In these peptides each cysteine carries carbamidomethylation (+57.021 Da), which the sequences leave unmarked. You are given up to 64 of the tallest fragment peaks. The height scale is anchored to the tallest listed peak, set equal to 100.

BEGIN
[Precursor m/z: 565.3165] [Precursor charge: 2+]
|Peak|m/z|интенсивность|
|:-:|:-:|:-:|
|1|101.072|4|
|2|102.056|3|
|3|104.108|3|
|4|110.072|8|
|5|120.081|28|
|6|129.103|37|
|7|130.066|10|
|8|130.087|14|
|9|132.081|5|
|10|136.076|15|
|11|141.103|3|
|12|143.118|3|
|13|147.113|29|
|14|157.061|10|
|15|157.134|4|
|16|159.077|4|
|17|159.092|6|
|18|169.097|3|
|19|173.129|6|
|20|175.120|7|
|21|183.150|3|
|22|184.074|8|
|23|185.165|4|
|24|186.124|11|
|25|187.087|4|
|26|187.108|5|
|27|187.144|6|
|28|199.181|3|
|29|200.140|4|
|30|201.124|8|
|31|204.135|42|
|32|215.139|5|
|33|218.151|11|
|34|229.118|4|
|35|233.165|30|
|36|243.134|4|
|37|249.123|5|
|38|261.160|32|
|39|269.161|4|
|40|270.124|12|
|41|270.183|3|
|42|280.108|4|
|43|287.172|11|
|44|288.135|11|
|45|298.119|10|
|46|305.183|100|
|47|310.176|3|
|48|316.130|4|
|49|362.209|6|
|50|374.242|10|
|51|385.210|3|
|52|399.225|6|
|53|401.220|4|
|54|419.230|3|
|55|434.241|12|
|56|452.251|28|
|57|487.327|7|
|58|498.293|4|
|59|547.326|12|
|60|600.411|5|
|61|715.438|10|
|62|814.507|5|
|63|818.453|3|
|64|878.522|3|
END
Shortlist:
1. EWVDILGVAK (confidence 99%)
Elemental formula: C53H84N12O15; Mass error: +0.5 ppm; Intensity explained: 26%; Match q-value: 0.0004; Source protein: N-acylethanolamine amidohydrolase (NCU00905, Q7SCV1); Organism: Neurospora crassa; Measured neutral mass: 1128.618 Da
Identified fragments: 102.056: a(1), 129.103: y(1)-H2O, 130.087: y(1)-NH3, 147.113: y(1), 159.092: immonium W, 200.140: y(2)-H2O, 201.124: y(2)-NH3, 218.151: y(2), 288.135: a(2), 298.119: b(2)-H2O, 316.130: b(2), 374.242: y(4), 487.327: y(5), 600.411: y(6), 715.438: y(7), 814.507: y(8)

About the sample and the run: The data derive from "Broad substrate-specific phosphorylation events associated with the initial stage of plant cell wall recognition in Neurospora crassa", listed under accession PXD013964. The biological source of the sample is Neurospora crassa. Sample details: strain: FGSC 2489; genotype: wild type; medium: Vogel's salts, pre-grown on 2% sucrose; treatment: cellobiose; dose: 0.5%; time: 2 minute. Digested with trypsin. MS instrument: Q Exactive.